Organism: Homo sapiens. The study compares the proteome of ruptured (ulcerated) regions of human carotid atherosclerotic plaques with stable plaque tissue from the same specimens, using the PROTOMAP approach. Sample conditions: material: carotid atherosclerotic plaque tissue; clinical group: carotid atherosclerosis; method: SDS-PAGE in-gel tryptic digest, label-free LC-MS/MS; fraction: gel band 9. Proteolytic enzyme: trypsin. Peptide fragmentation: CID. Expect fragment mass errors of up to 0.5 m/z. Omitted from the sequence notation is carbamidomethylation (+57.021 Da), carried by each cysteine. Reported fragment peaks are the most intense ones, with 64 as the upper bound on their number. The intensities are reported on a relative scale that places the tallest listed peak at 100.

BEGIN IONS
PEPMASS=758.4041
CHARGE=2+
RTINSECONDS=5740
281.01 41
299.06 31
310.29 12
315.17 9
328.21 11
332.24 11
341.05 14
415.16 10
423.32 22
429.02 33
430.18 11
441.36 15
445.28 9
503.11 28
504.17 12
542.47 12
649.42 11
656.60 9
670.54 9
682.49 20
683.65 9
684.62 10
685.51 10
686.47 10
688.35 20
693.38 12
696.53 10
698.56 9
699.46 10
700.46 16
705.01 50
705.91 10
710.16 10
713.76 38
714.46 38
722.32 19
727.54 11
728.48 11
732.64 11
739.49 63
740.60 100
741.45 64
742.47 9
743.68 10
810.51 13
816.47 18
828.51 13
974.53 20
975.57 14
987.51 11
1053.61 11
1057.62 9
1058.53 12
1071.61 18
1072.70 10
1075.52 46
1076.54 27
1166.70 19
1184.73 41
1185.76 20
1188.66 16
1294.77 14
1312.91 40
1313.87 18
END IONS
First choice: IITITGTQDQIQNA (99%)
Modifications: none
Calculated monoisotopic mass: 1514.7940 Da
Precursor mass error: -0.3 ppm
Bonds covered: 8 of 13
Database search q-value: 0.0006
From protein: Heterogeneous nuclear ribonucleoprotein K (HNRNPK, P61978)
Position in protein: 434-447
Taxon: Homo sapiens
Precursor neutral mass: 1514.794 Da
What each peak is: b3-H2O 310.29, y3-NH3 315.17, b3 328.21, y3 332.24, b4-H2O 423.32, b4 441.36, y4 445.28, b5 542.47, b7-H2O 682.49, b7-H2O iso1 683.65, y6 688.35, b7 700.46, b8-H2O 810.51, y7 816.47, b8 828.51, y9 974.53, y9 iso1 975.57, b10-H2O 1053.61, y10-NH3 1058.53, b10 1071.61, b10 iso1 1072.70, y10 1075.52, y10 iso1 1076.54, b11-H2O 1166.70, b11 1184.73, b11 iso1 1185.76, y11 1188.66, b12-H2O 1294.77, b12 1312.91, b12 iso1 1313.87